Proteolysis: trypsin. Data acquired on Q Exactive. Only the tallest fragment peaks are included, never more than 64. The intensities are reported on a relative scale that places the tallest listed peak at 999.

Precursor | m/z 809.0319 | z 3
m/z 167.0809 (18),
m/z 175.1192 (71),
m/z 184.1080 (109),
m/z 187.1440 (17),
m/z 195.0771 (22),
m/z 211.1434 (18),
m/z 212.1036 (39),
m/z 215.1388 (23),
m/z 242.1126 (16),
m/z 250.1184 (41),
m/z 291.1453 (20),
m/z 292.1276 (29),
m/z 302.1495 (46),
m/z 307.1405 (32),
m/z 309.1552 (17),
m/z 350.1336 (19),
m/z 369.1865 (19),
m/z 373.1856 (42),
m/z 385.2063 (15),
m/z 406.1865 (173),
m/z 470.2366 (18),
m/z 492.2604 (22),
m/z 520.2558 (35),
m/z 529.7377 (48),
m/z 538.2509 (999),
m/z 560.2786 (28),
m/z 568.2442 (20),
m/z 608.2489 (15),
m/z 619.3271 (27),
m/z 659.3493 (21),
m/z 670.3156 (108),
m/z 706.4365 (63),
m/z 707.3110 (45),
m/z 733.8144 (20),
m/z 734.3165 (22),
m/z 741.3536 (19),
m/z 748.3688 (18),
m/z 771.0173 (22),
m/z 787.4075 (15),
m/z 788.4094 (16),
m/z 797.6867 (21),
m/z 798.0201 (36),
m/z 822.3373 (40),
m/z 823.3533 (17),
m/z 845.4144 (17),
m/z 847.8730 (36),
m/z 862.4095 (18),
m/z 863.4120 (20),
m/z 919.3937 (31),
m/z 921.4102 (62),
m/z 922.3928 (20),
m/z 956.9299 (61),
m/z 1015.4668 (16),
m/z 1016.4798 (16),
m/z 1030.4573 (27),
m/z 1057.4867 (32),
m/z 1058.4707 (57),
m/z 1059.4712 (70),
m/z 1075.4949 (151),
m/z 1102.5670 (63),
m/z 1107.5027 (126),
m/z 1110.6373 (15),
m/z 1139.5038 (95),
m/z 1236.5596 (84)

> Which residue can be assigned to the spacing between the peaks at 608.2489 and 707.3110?
Taking the difference yields 99.0621, in agreement with valine (V), residue mass 99.0684.

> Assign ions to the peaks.
175.1192: y1 +R
406.1865: y3 +AC(+57.02)
608.2489: y5 +SD
707.3110: y6 +V
822.3373: y7 +D
1075.4949: y9 +PR
538.2509: y9^2+
733.8144: y12^2+ +FED
847.8730: y14^2+ +VE
921.4102: y15^2+ +F
956.9299: y16^2+ +A
1030.4573: y17^2+ +F
1107.5027: y19^2+ +PG
771.0173: y20^3+ +P
212.1036: b2 +NP
309.1552: b3 +P
1057.4867: y9-H2O
1058.4707: y9-NH3
529.7377: y9-NH3^2+
195.0771: b2-NH3
291.1453: b3-H2O
292.1276: b3-NH3
184.1080: a2
302.1495: internal PGF
369.1865: internal DPR
373.1856: internal PGFA
470.2366: internal PPGFA
520.2558: internal PGFAF
619.3271: internal PGFAFV
670.3156: internal PRDVSD
734.3165: y12^2+ iso1
1059.4712: y9-NH3 iso1

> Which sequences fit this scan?
NPPGFAFVEFEDPRDVSDAC(+57.02)R
Conf.: 99%
Competing matches: none